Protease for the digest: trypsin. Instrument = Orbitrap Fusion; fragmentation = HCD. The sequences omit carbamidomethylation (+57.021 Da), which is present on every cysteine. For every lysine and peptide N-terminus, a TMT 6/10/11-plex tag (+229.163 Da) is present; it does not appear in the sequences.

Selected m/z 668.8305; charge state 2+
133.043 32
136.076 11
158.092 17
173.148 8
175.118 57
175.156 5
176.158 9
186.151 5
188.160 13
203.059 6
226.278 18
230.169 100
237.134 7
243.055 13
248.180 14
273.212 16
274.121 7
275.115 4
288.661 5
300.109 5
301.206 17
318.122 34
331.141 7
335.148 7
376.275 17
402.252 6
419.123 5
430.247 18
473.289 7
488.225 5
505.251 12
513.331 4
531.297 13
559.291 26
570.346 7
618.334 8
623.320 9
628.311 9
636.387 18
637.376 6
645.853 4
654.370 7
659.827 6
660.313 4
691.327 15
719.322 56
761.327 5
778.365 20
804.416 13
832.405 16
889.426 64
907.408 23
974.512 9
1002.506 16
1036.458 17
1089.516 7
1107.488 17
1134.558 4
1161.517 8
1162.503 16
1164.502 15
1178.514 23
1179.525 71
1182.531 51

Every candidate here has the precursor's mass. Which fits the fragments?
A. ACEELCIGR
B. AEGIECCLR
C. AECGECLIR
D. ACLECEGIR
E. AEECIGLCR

Chosen: E (AEECIGLCR). Matched fragment ions of the b and y series: 7 for A, 6 for B, 5 for C, 3 for D and 14 for E.

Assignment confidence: 0.99
Fragment matches: 133.04 -> imm(C(cam)) | 158.09 -> y1-NH3 | 175.12 -> y1 | 230.17 -> whole tag | 273.21 -> a1 | 274.12 -> int. CI | 301.21 -> b1 | 318.12 -> y2-NH3 | 331.14 -> int. CIG | 335.15 -> y2 | 402.25 -> a2 | 419.12 -> int. EEC | 430.25 -> b2 | 488.23 -> y4-NH3 | 505.25 -> y4 | 531.30 -> a3 | 559.29 -> b3 | 618.33 -> y5 | 659.83 -> precursor-H2O++ | 660.31 -> precursor-NH3++ | 691.33 -> a4 | 719.32 -> b4 | 778.37 -> y6 | 832.41 -> b5 | 889.43 -> b6 | 907.41 -> y7 | 974.51 -> a7 | 1002.51 -> b7 | 1036.46 -> y8